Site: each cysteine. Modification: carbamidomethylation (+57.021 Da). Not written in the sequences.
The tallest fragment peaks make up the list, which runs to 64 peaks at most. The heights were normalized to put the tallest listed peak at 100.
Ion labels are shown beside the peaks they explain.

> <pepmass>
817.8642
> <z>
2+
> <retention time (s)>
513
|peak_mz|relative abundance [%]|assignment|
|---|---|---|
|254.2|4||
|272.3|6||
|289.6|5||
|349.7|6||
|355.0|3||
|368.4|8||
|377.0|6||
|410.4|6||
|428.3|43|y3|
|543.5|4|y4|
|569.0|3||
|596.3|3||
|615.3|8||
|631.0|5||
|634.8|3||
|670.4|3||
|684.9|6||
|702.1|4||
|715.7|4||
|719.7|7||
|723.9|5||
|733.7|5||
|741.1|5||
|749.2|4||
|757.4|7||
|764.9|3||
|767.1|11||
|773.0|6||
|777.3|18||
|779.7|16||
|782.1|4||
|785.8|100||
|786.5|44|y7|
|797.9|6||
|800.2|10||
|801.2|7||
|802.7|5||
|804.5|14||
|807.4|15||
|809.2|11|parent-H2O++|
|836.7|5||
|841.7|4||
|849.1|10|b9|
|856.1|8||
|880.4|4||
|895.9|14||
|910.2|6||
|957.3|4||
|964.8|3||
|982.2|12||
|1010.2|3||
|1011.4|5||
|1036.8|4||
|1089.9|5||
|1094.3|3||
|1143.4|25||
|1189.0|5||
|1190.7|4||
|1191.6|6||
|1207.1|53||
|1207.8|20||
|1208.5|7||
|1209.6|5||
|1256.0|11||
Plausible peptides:
#1 LGGM[Oxidation]SNSGEGGEDPRR (0.90)
Chemical formula: C62H103N23O27S
Theoretical neutral mass: 1633.7114 Da
Share of listed intensity explained: 17%
Cleavages seen: 3 of 15
Species: Trichococcus patagoniensis
Precursor neutral mass: 1633.714 Da
Order not shown by the fragments: L1-E9, G10-E12, P14-R16

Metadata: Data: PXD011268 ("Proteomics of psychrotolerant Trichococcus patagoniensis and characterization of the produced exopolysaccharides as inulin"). The sample derives from Trichococcus patagoniensis. The study examines cold adaptation in the psychrotolerant bacterium Trichococcus patagoniensis, which grows best at 30 °C but can grow below 0 °C and produces exopolysaccharide in the cold. Proteomes of cells grown at 0 °C and 30 °C were compared in quadruplicate cultures. Each sample was split into 4 gel slices, and the exopolysaccharide was characterised. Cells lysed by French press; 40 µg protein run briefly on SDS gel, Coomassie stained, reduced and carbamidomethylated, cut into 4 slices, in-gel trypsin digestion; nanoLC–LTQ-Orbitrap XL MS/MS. Conditions of this sample: strain: DSM 18806T; material: cells; treatment: growth at 30 °C; extract: French press lysate, in-gel tryptic digest; fraction: gel slice d. The digest was prepared with trypsin. Fragment ions were generated by CID. Fragment masses are of low resolution, good to about 0.5 m/z.